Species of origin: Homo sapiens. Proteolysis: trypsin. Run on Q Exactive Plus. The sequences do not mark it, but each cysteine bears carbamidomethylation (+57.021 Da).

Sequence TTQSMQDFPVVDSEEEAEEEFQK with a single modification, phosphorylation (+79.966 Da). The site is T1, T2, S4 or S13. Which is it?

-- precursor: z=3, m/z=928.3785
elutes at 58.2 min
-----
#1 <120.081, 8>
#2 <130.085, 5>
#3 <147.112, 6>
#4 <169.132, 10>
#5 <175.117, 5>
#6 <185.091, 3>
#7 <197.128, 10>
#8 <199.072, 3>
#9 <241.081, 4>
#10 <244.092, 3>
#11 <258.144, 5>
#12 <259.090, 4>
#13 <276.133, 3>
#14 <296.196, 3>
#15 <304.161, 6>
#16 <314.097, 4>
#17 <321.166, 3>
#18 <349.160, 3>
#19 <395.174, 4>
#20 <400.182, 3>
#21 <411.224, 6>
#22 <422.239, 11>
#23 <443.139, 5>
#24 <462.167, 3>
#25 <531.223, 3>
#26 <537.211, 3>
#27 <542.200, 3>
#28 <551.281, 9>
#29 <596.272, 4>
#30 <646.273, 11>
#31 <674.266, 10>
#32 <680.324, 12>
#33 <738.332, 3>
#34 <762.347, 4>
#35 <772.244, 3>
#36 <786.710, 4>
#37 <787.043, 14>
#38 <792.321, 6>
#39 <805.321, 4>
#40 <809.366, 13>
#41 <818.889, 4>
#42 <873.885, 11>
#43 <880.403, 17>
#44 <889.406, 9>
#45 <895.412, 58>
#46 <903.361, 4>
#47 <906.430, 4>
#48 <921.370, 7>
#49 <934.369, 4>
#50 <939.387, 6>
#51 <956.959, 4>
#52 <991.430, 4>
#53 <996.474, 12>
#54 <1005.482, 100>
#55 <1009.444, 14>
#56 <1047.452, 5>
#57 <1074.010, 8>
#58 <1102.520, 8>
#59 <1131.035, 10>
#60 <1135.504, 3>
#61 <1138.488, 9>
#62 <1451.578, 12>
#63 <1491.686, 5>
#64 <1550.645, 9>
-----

It sits on S13: TTQSMQDFPVVDS[Phospho]EEEAEEEFQK. What is seen for b7 at 792.321, b8 at 939.387 and b10 at 1135.504 fits S13 and does not fit S4. Judged by b7 at 792.321, b8 at 939.387 and b10 at 1135.504, the fit is to S13 and not to T2. Localization to S13 is in line with b7 at 792.321, b8 at 939.387 and b10 at 1135.504; localization to T1 is not.

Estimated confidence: 0.99
Assignments: 147.11 y1, 422.24 y3, 551.28 y4, 680.32 y5, 809.37 y6, 880.40 y7, 1009.44 y8, 1138.49 y9, 792.32 b7, 939.39 b8, 1135.50 b10, 130.09 y1-NH3, 258.14 y2-NH3, 991.43 y8-H2O, 1451.58 y12-H3PO4, 1550.65 y13-H3PO4, 873.89 y15-H3PO4^2, 185.09 b2-H2O, 400.18 b4-H2O, 531.22 b5-H2O, 921.37 b8-H2O, 296.20 internal PVV, 411.22 internal PVVD, 462.17 internal SMQD, 120.08 imm F